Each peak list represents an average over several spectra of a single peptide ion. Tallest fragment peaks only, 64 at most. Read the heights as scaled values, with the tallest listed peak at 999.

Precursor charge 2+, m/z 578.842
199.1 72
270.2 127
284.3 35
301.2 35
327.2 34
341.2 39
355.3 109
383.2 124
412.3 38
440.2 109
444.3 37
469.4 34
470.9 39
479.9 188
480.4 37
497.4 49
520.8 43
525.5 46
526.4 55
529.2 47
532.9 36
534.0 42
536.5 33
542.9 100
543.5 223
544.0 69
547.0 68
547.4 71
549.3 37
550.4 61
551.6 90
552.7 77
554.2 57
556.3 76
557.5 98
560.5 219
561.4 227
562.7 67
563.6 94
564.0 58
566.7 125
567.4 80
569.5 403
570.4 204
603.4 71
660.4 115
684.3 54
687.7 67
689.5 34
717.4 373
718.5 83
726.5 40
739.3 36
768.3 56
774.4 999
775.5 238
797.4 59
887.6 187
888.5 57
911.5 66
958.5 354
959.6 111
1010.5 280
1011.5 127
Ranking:
  VVALGGGPM(ox)LVK	0.99
Modifications: oxidation on M9; Explained intensity: 60%; Protein match: Uncharacterized protein C14G10.02 (SPCC14G10.02, O74415); Protein positions: 1530-1541; Order not fixed by the main ion series: P8-L10
Assignments:
| m/z | ion |
|---|---|
| 603.4 | y5 |
| 660.4 | y6 |
| 717.4 | y7 |
| 774.4 | y8 |
| 887.6 | y9 |
| 444.3 | y9(2+) |
| 958.5 | y10 |
| 479.9 | y10(2+) |
| 199.1 | b2 |
| 270.2 | b3 |
| 383.2 | b4 |
| 440.2 | b5 |
| 497.4 | b6 |
| 554.2 | b7 |
| 911.5 | b10 |
| 1010.5 | b11 |
| 341.2 | y3-H2O |
| 355.3 | a4 |
| 412.3 | a5 |
| 569.5 | precursor-H2O(2+) |
| 718.5 | y7+i |
| 775.5 | y8+i |
| 888.5 | y9+i |
| 959.6 | y10+i |
| 1011.5 | b11+i |

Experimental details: Organism: Schizosaccharomyces pombe. MS2 fragmentation method: CID. MS2 resolution: low (0.5 m/z tolerance).